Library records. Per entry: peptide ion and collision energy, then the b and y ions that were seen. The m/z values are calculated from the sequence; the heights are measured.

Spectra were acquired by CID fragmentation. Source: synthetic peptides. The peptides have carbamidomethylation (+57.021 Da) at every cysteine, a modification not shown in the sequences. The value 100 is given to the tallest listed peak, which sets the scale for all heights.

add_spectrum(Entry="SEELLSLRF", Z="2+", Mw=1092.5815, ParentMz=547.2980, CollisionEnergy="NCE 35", mz=[166.09, 217.08, 322.19, 346.12, 435.27, 439.26, 459.21, 464.76, 503.78, 522.30, 572.29, 635.39, 659.32, 748.47, 772.41, 877.51, 928.51], intensity=[15, 10, 12, 12, 14, 3, 26, 100, 4, 54, 25, 35, 10, 11, 2, 18, 32], ann=["y1", "b2", "y2", "b3", "y3", "y7^2", "b4", "b8^2", "y8^2", "y4", "b5", "y5", "b6", "y6", "b7", "y7", "b8"])

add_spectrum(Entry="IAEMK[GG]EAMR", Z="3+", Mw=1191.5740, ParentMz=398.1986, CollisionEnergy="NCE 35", mz=[175.12, 185.13, 306.16, 314.17, 344.18, 374.69, 377.20, 408.70, 440.21, 444.22, 445.21, 504.73, 506.24, 540.25, 687.35, 748.38], intensity=[4, 19, 15, 8, 8, 22, 27, 3, 20, 4, 9, 31, 25, 100, 2, 2], ann=["y1", "b2", "y2", "b3", "b5^2", "y5^2", "y3", "b6^2", "y6^2", "b7^2", "b4", "y7^2", "y4", "y8^2", "b5", "y5"])

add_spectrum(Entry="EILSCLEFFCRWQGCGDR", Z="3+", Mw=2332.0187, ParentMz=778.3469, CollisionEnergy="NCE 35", mz=[243.13, 347.17, 356.22, 439.68, 443.25, 507.20, 517.73, 564.22, 597.75, 603.28, 671.28, 692.28, 716.36, 728.34, 744.82, 809.34, 845.41, 865.88, 878.36, 885.41, 913.92, 945.90, 989.41, 992.48, 993.94, 1045.95, 1079.96, 1139.54], intensity=[3, 2, 3, 1, 1, 3, 9, 23, 25, 3, 36, 15, 4, 2, 49, 58, 2, 49, 7, 4, 2, 58, 100, 2, 1, 68, 1, 1], ann=["b2", "y3", "b3", "y7^2", "b4", "y4", "y8^2", "y5", "y9^2", "b5", "y10^2", "y6", "b6", "b11^2", "y11^2", "y12^2", "b7", "y13^2", "y7", "b13^2", "b14^2", "y14^2", "y15^2", "b8", "b15^2", "y16^2", "b17^2", "b9"])

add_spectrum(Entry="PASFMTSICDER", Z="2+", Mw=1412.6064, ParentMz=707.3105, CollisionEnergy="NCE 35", mz=[256.13, 304.16, 403.20, 419.19, 440.70, 506.22, 534.24, 579.22, 579.75, 623.27, 635.29, 658.78, 692.30, 722.32, 779.34, 835.40, 880.38, 995.43, 1011.42, 1110.46, 1158.49, 1239.50, 1245.52, 1316.56], intensity=[10, 38, 10, 8, 1, 6, 18, 45, 8, 3, 11, 2, 27, 4, 59, 4, 100, 2, 52, 31, 18, 3, 39, 5], ann=["b3", "y2", "b4", "y3", "y7^2", "y8^2", "b5", "y4", "y9^2", "y10^2", "b6", "y11^2", "y5", "b7", "y6", "b8", "y7", "b9", "y8", "b10", "y9", "b11", "y10", "y11"])

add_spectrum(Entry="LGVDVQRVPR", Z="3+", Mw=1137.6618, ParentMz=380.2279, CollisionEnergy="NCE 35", mz=[171.11, 270.18, 272.17, 371.24, 435.25, 484.79, 513.30], intensity=[7, 2, 1, 1, 29, 75, 100], ann=["b2", "b3", "y2", "y3", "y7^2", "y8^2", "y9^2"])

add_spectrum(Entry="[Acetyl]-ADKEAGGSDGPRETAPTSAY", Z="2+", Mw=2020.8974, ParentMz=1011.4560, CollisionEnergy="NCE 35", mz=[340.15, 357.18, 486.22, 538.25, 557.26, 609.29, 614.28, 671.30, 710.34, 742.83, 791.36, 833.37, 839.38, 841.88, 873.36, 885.40, 897.42, 920.92, 930.38, 954.93, 995.48, 1092.53, 1149.55, 1183.53, 1264.58, 1312.58, 1351.61, 1408.63, 1413.62, 1465.66, 1484.66, 1536.69, 1665.74], intensity=[1, 4, 7, 23, 6, 5, 2, 1, 1, 4, 2, 8, 1, 4, 51, 6, 30, 17, 3, 9, 2, 8, 100, 4, 8, 6, 7, 9, 8, 21, 48, 18, 7], ann=["y3", "b3", "b4", "y5", "b5", "y6", "b6", "b7", "y7", "b15^2", "b16^2", "y17^2", "y8", "b17^2", "b9", "b18^2", "y18^2", "b19^2", "b10", "y19^2", "y9", "y10", "y11", "b12", "y12", "b13", "y13", "y14", "b14", "y15", "b15", "y16", "y17"])

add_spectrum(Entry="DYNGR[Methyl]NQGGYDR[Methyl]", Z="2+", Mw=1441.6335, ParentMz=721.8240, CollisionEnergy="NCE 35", mz=[488.72, 497.25, 524.25, 525.76, 570.25, 581.27, 582.78, 620.28, 627.76, 664.31, 709.33, 823.37, 862.38, 919.40, 976.42, 1139.49, 1254.51], intensity=[2, 1, 2, 3, 2, 5, 2, 2, 2, 100, 3, 9, 2, 2, 2, 6, 30], ann=["b9^2", "y8^2", "y4", "y9^2", "b10^2", "y5", "y10^2", "b5", "b11^2", "y11^2", "y6", "y7", "b7", "b8", "b9", "b10", "b11"])